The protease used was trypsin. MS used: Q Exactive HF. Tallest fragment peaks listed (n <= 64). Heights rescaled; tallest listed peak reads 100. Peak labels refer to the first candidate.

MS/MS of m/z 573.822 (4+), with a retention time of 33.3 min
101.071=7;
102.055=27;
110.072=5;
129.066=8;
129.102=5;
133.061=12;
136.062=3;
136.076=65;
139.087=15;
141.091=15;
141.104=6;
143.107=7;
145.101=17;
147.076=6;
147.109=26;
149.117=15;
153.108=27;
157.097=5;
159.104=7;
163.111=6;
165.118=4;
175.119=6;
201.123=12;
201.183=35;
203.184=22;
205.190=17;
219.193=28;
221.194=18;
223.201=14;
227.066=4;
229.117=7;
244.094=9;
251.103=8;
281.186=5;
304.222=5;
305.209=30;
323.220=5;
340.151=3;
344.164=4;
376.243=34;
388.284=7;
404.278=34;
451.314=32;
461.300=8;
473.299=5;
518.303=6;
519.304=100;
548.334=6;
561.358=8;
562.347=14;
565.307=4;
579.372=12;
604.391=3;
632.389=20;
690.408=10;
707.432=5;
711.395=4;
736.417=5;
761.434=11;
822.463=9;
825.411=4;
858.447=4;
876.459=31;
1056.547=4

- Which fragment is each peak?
  451.314 y1, 579.372 y2, 707.432 y3, 404.278 b1, 519.304 b2, 632.389 b3, 761.434 b4, 876.459 b5, 736.417 b7^2, 562.347 y2-NH3, 690.408 y3-NH3, 858.447 b5-H2O, 604.391 a3, 711.395 internal DYK[+304.2054], 101.071 imm(Q), 102.055 imm(E), 136.076 imm(Y), 305.209 cleaved tag

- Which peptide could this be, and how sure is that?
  {"[+304.2054]-VDLEDYK[+304.2054]NQQK[+304.2054]": "highly likely"}

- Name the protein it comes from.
  Fibrinogen alpha chain (A0A8C2RG60), residues 227 to 237 (shared; other genes: 2).

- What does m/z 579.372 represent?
  Assignment for m/z 579.372: y2, i.e. the last 2 residues (QK), charge 1+.

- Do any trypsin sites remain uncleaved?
  The missed-cleavage count is 1, with no cut after K7.